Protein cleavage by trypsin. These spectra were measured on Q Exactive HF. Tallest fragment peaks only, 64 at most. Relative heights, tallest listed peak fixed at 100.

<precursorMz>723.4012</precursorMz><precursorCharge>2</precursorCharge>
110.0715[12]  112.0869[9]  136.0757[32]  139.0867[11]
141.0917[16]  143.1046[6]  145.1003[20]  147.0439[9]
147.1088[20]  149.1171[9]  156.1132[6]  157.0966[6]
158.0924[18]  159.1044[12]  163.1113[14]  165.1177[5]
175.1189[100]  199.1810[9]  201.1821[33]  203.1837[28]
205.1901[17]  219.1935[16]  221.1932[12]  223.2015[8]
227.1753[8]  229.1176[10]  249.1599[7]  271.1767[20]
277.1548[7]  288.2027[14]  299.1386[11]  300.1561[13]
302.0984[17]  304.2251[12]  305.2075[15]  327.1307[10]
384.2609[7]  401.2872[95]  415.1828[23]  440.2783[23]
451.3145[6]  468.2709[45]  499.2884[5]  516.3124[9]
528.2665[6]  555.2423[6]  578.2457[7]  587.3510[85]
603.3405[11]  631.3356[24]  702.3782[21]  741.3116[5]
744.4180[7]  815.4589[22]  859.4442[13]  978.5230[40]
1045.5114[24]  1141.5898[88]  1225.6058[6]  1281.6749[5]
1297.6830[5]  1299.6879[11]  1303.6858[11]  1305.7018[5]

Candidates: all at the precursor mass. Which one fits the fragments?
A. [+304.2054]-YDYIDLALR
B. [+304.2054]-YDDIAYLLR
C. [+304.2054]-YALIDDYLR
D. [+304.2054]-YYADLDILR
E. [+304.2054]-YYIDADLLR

Answer: E ([+304.2054]-YYIDADLLR). Matched ions (b and y): 6 for A, 6 for B, 4 for C, 11 for D and 13 for E.

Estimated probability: 0.99
Explained peaks:
* 112.0869 = imm R-NH3
* 136.0757 = imm Y
* 158.0924 = y1-NH3
* 175.1189 = y1
* 199.1810 = internal LL-CO
* 227.1753 = internal LL
* 229.1176 = internal ID
* 249.1599 = internal YI-CO
* 271.1767 = y2-NH3
* 277.1548 = internal YI
* 288.2027 = y2
* 300.1561 = internal IDA
* 302.0984 = internal DAD
* 384.2609 = y3-NH3
* 401.2872 = y3
* 415.1828 = internal IDAD
* 440.2783 = a1
* 468.2709 = b1
* 499.2884 = y4-NH3
* 516.3124 = y4
* 587.3510 = y5
* 603.3405 = a2
* 631.3356 = b2
* 702.3782 = y6
* 744.4180 = b3
* 815.4589 = y7
* 859.4442 = b4
* 978.5230 = y8
* 1045.5114 = b6